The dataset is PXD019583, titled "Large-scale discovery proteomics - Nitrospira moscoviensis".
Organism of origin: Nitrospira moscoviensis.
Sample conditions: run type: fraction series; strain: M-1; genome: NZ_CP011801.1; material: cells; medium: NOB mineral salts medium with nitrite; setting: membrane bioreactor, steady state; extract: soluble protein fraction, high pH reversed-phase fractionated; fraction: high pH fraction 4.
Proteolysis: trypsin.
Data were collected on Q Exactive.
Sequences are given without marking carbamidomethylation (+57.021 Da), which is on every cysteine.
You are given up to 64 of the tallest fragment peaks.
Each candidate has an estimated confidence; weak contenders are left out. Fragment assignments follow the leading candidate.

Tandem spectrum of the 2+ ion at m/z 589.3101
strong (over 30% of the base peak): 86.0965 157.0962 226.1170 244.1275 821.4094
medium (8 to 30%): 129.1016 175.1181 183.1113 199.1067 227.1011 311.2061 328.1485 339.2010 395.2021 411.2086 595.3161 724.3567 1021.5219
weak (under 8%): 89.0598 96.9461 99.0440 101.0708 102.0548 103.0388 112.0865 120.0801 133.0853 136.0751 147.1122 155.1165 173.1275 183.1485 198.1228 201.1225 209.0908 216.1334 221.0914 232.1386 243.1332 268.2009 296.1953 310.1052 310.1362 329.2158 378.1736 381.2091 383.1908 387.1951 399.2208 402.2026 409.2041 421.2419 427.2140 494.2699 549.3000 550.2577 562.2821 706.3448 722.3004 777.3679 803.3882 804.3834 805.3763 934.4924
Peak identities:
mz,ion
86.0965,imm(L/I)
102.0548,imm(E)
112.0865,imm(R-NH3)
129.1016,a(1)
136.0751,imm(Y)
157.0962,b(1)
173.1275,internal SL-CO
175.1181,y(1)
183.1113,internal SL-H2O
199.1067,internal PE-CO
201.1225,internal SL
209.0908,internal PE-H2O
216.1334,a(2)
221.0914,internal YG
226.1170,b(2)-H2O
227.1011,internal PE
232.1386,y(2)
244.1275,b(2)
310.1362,internal PET-H2O
328.1485,internal PET
329.2158,a(3)
339.2010,b(3)-H2O
378.1736,y(3)-NH3
395.2021,y(3)
402.2026,y(7)-H2O++
411.2086,y(7)++
427.2140,internal SLPE
494.2699,y(4)
595.3161,y(5)
706.3448,y(6)-H2O
724.3567,y(6)
804.3834,y(7)-NH3
821.4094,y(7)
934.4924,y(8)
1021.5219,y(9)
Rank 1: [Carbamyl]-LSLPETVYGR [good, 90%]
Modifications: carbamylation on the N-terminus; Monoisotopic mass: 1176.6139 Da; Mass error: -7.0 ppm; Share of listed intensity explained: 88%; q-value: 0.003; Protein match: Uncharacterized protein (NITMOv2_1768, A0A0K2GB67); Species: Nitrospira moscoviensis; Observed mass: 1176.606 Da